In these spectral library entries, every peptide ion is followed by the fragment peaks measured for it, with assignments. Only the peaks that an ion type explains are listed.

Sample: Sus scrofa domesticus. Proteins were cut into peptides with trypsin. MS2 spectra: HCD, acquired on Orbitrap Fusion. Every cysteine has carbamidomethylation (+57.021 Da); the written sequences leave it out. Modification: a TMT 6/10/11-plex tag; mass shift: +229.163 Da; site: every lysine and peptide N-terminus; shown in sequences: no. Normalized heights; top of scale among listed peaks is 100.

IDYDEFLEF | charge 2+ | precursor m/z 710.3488
102.054 9 E immonium
120.080 84 F immonium
136.075 7 Y immonium
166.085 24 y1
215.138 7 internal LE-CO
230.169 29 tag ion
233.164 5 internal FL-CO
243.133 9 internal LE
245.076 2 internal DE
261.159 3 internal FL
277.117 30 y2-H2O
315.259 5 a1
343.253 15 b1
458.280 24 b2
621.343 12 b3
736.370 52 b4
837.417 19 a5
865.412 100 b5
984.485 24 a6
1012.481 37 b6
1125.565 2 b7
Chance of being right: 99%